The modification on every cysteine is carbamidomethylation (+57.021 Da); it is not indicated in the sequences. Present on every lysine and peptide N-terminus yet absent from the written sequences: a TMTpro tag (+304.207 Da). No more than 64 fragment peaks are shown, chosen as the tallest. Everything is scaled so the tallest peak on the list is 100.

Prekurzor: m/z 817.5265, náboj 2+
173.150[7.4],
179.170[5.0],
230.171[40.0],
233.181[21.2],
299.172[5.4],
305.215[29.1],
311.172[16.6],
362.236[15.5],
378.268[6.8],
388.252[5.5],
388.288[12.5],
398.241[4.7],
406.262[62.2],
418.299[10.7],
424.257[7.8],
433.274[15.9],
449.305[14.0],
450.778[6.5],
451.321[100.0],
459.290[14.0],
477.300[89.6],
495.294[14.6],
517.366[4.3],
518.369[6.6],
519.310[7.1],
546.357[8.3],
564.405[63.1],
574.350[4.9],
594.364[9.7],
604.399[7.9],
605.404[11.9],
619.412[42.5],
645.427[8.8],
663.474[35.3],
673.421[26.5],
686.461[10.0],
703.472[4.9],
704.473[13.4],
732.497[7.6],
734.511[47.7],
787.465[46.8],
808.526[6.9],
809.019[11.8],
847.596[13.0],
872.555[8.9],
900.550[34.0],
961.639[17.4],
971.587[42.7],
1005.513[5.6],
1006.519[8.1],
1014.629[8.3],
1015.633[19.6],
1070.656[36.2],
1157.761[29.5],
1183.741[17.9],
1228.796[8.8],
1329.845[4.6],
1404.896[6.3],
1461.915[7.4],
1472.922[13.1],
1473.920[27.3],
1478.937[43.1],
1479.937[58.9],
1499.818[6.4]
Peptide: TAPVNIAVIK
Conf.: confident
Modified residues: only the fixed ones
Calculated monoisotopic mass: 1633.0424 Da
Backbone bonds with an ion: 9 of 9
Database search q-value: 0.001
Protein: Diphosphomevalonate decarboxylase (MVD, P53602)
Residues: 13-22
Taxon: Homo sapiens
Measured neutral mass: 1633.038 Da
Termini: one end was not made by the enzyme
Order not shown by the fragments: none
Peak labels:
451.321 → y1
564.405 → y2
663.474 → y3
734.511 → y4
847.596 → y5
961.639 → y6
1157.761 → y8
1228.796 → y9
406.262 → b1
477.300 → b2
574.350 → b3
673.421 → b4
787.465 → b5
900.550 → b6
971.587 → b7
1070.656 → b8
1183.741 → b9
459.290 → b2-H2O
378.268 → a1
449.305 → a2
546.357 → a3
645.427 → a4
872.555 → a6
808.526 → precursor-H2O++
809.019 → precursor-NH3++
299.172 → int(NIA)
311.172 → int(PVN)
398.241 → int(VNIA)
424.257 → int(PVNI)
495.294 → int(PVNIA)
594.364 → int(PVNIAV)
305.215 → cleaved tag

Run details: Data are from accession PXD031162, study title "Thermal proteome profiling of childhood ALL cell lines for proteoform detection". Organism of origin: Homo sapiens. Sample details: material: cells; health: childhood B cell precursor acute lymphoblastic leukemia; extract: soluble protein after heat treatment; fraction: 56. For digestion, trypsin was used. Instrument: Q Exactive HF; fragmentation: HCD.